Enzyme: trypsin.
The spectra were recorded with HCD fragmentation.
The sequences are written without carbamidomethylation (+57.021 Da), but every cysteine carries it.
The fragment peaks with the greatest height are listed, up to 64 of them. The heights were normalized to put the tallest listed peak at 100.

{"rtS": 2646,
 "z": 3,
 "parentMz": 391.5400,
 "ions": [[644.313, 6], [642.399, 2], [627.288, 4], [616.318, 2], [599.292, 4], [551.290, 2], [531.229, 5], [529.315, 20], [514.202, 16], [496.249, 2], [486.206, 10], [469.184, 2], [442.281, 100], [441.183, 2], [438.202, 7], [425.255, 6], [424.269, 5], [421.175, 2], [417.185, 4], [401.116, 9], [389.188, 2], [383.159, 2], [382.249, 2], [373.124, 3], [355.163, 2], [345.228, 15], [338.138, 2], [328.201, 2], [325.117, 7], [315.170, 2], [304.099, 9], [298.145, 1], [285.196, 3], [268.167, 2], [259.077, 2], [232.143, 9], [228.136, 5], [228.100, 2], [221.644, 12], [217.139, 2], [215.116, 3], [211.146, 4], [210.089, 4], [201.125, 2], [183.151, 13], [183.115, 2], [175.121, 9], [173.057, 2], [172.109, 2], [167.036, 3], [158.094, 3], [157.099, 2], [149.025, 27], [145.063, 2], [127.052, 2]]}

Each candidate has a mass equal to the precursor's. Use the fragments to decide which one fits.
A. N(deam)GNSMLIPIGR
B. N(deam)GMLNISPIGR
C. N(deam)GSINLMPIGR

B. Matching b and y ions: 6 for A, 12 for B and 6 for C.

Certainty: 90%
What each peak is: 175.121 -> y1 | 232.143 -> y2 | 345.228 -> y3 | 442.281 -> y4 | 221.644 -> y4++ | 529.315 -> y5 | 642.399 -> y6 | 173.057 -> b2 | 304.099 -> b3 | 417.185 -> b4 | 531.229 -> b5 | 644.313 -> b6 | 158.094 -> y1-NH3 | 215.116 -> y2-NH3 | 328.201 -> y3-NH3 | 424.269 -> y4-H2O | 425.255 -> y4-NH3 | 514.202 -> b5-NH3 | 627.288 -> b6-NH3 | 145.063 -> a2 | 389.188 -> a4 | 616.318 -> a6 | 183.115 -> internal IS-H2O | 183.151 -> internal PI-CO | 201.125 -> internal IS | 211.146 -> internal PI | 228.136 -> internal LN | 268.167 -> internal PIG | 315.170 -> internal NIS